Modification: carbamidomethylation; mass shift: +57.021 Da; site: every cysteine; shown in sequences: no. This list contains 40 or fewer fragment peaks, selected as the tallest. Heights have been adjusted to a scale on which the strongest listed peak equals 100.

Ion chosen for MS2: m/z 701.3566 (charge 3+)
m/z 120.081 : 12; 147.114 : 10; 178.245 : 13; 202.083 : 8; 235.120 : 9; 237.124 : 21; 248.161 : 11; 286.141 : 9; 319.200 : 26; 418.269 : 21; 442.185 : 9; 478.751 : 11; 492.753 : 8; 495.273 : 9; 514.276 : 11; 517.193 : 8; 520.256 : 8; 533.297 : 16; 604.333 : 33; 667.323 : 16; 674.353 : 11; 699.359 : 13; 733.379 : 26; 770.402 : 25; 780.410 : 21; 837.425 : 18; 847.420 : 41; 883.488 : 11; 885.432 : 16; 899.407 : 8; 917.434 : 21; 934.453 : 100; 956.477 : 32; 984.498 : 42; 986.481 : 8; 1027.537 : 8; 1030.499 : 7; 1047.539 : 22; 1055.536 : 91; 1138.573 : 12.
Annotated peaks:
y1 +K: 147.114
y2 +T: 248.161
y3 +A: 319.200
y4 +V: 418.269
y5 +D: 533.297
y6 +A: 604.333
y7 +E: 733.379
y8 +N: 847.420
y9 +S: 934.453
y10 +I: 1047.539
b3 +VAD: 286.141
b5 +PH: 520.256
b6 +F: 667.323
b7 +I: 780.410
b8 +G: 837.425
b9 +F: 984.498
b9^2+: 492.753
b10 +A: 1055.536
y9-NH3: 917.434
y10-NH3: 1030.499
a10: 1027.537
int(SN): 202.083
int(PH): 235.120
int(PHFI): 495.273
Imm-F: 120.081
Peptide: VADPHFIGFAISNEADVATK
Reliability: 0.99
Modified residues: none | Formula: C95H144N24O30 | Precursor mass error: -0.0 ppm | Bonds covered: 16 of 19 | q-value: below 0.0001 | Organism: Caenorhabditis elegans | Measured neutral mass: 2101.048 Da | Order not shown by the fragments: V1-D3, P4-H5

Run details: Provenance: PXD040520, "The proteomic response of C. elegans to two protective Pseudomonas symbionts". The sample under study is from Caenorhabditis elegans. The sample: material: whole body; genotype: wild type; treatment: Pseudomonas lurida MYb11; time: 12 h post L4 (young adult); medium: peptone-free medium plates. The protease here was trypsin. Measured on Orbitrap Fusion Lumos (HCD).